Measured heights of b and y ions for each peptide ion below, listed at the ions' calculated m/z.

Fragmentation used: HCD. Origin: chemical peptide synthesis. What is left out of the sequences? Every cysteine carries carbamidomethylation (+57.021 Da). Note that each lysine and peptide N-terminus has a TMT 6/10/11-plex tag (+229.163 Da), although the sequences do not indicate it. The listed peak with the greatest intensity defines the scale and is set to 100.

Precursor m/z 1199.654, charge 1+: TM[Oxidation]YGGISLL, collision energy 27
331.218 20 b1
478.253 27 b2
641.317 35 b3
698.338 23 b4
722.408 4 y7
755.360 23 b5
868.444 100 b6
869.444 6 y8
955.476 55 b7
1068.560 77 b8

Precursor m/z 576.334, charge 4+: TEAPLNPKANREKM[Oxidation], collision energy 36
166.053 13 y1
331.218 9 b1
460.260 24 b2
483.287 19 y8 3+
521.301 6 y9 3+
523.311 3 y2
531.298 100 b3
550.995 11 b11 3+
591.347 7 y11 3+
615.026 9 y12 3+
628.350 6 b4
655.398 8 b8 2+
658.040 6 y13 3+
675.900 3 y7 2+
690.916 4 b9 2+
724.426 17 y8 2+
741.434 23 b5
747.938 3 b10 2+
781.448 5 y9 2+
855.477 13 b6
886.516 3 y11 2+
890.510 5 b12 2+

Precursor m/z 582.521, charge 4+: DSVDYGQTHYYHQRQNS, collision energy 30
106.050 2 y1
345.197 5 b1
385.189 3 y6 2+
411.523 2 y9 3+
432.229 35 b2
445.206 4 y10 3+
487.892 1 y11 3+
504.252 6 y4
506.899 9 y12 3+
531.298 30 b3
548.252 6 y8 2+
561.254 23 y13 3+
565.925 2 b12 3+
599.596 4 y14 3+
616.791 19 b9 2+
632.311 12 y5
646.325 100 b4
667.305 24 y10 2+
698.323 4 b10 2+
703.331 1 b15 3+
731.335 8 y11 2+
741.345 3 b16 3+
759.845 41 y12 2+
769.370 6 y6
779.854 3 b11 2+
809.388 8 b5
841.377 15 y13 2+
848.384 1 b12 2+
866.409 6 b6
898.890 9 y14 2+
932.433 6 y7
994.468 2 b7
1095.497 6 y8
1232.556 1 y9

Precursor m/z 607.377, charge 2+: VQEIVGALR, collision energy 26
175.119 92 y1
329.239 77 b1
416.262 9 y4
457.297 15 b2
515.330 11 y5
586.340 66 b3
628.414 49 y6
699.424 32 b4
757.457 22 y7
798.492 45 b5
855.514 25 b6
885.515 100 y8
926.551 79 b7
1039.635 71 b8

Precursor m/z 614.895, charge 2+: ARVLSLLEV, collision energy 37
118.086 7 y1
247.129 4 y2
335.234 3 b4 2+
378.750 21 b5 2+
435.292 48 b6 2+
457.308 3 b2
491.834 66 b7 2+
556.355 100 b8 2+
669.461 3 b4
756.493 10 b5
869.577 28 b6
982.661 16 b7
1111.704 7 b8

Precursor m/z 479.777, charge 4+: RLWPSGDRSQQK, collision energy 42
193.639 43 b1 2+
250.181 6 b2 2+
343.221 9 b3 2+
376.276 91 y1
386.271 21 b1
391.747 5 b4 2+
399.895 9 b8 3+
411.225 4 y9 3+
435.263 9 b5 2+
438.267 21 y5 2+
463.774 8 b6 2+
499.355 5 b2
504.334 28 y2
521.288 62 b7 2+
524.291 20 y7 2+
567.807 57 y8 2+
616.333 100 y9 2+
642.854 10 b9 2+
685.435 7 b3
709.373 9 y10 2+
719.425 17 y4
765.915 6 y11 2+

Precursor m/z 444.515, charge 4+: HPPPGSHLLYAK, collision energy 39
184.118 6 b1 2+
232.645 5 b2 2+
281.171 2 b3 2+
313.838 8 b7 3+
358.208 6 b5 2+
367.229 100 b1
376.276 34 y1
401.724 7 b6 2+
447.313 48 y2
464.282 9 b2
470.254 16 b7 2+
526.796 2 b8 2+
607.858 2 y9 2+
610.376 41 y3
656.385 3 y10 2+
715.409 3 b5
723.460 15 y4
802.441 7 b6
836.544 4 y5

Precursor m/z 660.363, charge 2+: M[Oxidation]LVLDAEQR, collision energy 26
175.119 17 y1
303.178 72 y2
377.206 12 b1
490.290 7 b2
503.257 100 y4
589.358 10 b3
618.284 4 y5
702.442 8 b4
731.368 11 y6
817.469 53 b5
830.437 9 y7
888.506 9 b6
943.521 17 y8
1017.549 34 b7
1145.607 7 b8